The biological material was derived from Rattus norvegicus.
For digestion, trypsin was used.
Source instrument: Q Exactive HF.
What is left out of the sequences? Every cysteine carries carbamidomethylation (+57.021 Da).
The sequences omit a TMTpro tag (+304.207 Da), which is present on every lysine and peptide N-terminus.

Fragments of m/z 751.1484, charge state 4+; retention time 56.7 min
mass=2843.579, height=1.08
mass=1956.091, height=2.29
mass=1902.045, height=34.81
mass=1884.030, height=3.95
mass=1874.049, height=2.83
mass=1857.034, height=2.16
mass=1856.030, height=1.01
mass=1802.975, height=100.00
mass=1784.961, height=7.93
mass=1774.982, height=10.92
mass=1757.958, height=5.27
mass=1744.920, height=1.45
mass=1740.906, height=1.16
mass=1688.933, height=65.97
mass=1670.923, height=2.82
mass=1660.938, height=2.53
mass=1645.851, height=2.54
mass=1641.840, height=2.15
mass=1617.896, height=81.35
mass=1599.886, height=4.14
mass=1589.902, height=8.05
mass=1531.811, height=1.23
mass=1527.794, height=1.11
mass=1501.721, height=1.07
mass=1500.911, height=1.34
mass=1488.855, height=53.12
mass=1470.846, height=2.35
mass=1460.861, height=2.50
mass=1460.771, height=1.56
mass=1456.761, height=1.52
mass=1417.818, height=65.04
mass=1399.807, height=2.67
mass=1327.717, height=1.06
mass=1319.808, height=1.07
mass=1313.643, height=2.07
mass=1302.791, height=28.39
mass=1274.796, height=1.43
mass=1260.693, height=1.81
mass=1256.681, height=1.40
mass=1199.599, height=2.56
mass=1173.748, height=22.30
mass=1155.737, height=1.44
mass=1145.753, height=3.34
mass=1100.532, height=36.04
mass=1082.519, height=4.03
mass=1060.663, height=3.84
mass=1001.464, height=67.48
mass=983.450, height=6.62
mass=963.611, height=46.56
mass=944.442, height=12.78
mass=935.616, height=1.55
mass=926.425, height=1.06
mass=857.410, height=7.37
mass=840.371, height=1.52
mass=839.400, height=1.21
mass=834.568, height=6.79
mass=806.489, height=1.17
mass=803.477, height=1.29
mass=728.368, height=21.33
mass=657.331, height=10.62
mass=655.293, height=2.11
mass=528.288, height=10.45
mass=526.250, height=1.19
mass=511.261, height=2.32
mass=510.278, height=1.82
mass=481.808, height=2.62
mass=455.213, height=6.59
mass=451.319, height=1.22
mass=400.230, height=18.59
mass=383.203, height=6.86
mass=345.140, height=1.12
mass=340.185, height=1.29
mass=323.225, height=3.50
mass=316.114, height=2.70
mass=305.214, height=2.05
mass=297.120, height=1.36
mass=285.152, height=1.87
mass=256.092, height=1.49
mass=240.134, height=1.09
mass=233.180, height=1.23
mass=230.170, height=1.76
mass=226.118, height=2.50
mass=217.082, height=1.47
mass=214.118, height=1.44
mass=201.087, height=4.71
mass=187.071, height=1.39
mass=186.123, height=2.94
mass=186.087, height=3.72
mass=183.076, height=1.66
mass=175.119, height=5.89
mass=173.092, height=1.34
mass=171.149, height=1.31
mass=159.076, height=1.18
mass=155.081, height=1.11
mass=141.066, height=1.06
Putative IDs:
  PKEPLEDAEANVVGSEAEQPQR | 70%
  KPEPLEDAEANVVGSEAEQPQR | 30%
The order of two neighbouring residues is in doubt.
Observed mass: 3000.564 Da
Ion assignments under the best match:
159.08	int. DA-CO
173.09	int. AE-CO
175.12	y_1
183.08	int. AE-H2O
186.09	int. AN
186.12	int. NV-CO
187.07	int. DA
201.09	int. AE
214.12	int. NV
217.08	int. SE
226.12	int. QP
305.21	whole tag
316.11	int. EDA
340.19	int. EPL
345.14	int. GSEA
383.20	y_3-NH3
400.23	y_3
455.21	int. PLED
510.28	y_4-H2O
511.26	y_4-NH3
526.25	int. PLEDA
528.29	y_4
655.29	int. PLEDAE
657.33	y_5
728.37	y_6
834.57	b_2
839.40	y_7-H2O
857.41	y_7
926.43	y_8-H2O
935.62	a_3
944.44	y_8
963.61	b_3
983.45	y_9-H2O
1001.46	y_9
1060.66	b_4
1082.52	y_10-H2O
1100.53	y_10
1145.75	a_5
1155.74	b_5-H2O
1173.75	b_5
1199.60	y_11
1274.80	a_6
1302.79	b_6
1313.64	y_12
1399.81	b_7-H2O
1417.82	b_7
1460.86	a_8
1470.85	b_8-H2O
1488.86	b_8
1589.90	a_9
1599.89	b_9-H2O
1617.90	b_9
1660.94	a_10
1670.92	b_10-H2O
1688.93	b_10
1774.98	a_11
1784.96	b_11-H2O
1802.98	b_11
1874.05	a_12
1884.03	b_12-H2O
1902.05	b_12